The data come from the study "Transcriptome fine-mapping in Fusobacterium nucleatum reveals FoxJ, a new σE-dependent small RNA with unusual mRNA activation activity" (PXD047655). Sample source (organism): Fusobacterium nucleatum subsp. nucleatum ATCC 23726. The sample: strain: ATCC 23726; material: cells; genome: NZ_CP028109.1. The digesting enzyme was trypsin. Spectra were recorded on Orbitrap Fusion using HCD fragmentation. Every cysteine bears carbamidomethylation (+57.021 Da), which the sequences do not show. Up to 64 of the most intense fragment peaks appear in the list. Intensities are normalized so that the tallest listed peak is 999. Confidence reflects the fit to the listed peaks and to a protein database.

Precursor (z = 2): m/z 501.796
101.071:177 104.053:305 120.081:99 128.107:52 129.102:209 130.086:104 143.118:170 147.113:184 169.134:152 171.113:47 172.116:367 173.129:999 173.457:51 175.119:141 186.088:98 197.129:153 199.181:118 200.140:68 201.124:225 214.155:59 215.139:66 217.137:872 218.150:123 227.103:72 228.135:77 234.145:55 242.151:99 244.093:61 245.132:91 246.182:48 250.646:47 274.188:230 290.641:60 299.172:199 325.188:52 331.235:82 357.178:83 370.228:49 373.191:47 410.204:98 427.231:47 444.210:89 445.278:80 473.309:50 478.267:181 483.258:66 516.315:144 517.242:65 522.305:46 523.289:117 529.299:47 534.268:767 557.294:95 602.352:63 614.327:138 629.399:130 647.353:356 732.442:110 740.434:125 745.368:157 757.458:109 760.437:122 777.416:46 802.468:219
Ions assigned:
ion	m/z
y1	147.113
y2	246.182
y4	473.309
y5	602.352
y7	802.468
b2	201.124
y1-H2O	129.102
y1-NH3	130.086
a2	173.129
Best match: TVSIENLVK
Probability correct: 0.90
Alternatives: none found
Calculated mass: 1001.5757 Da; Matched intensity: 22%; Bonds covered: 5 of 8; Source protein: DNA-binding transcriptional regulator NtrC (HMPREF0397_1031, D5RCU6); Species: Fusobacterium nucleatum
Probably mixed in: MIQLANLAK (2+, m/z 501.29): y2 218.150, b2 245.132, y3 331.235, b3 373.191, y4 445.278, y5 516.315, y6 629.399, y7 757.458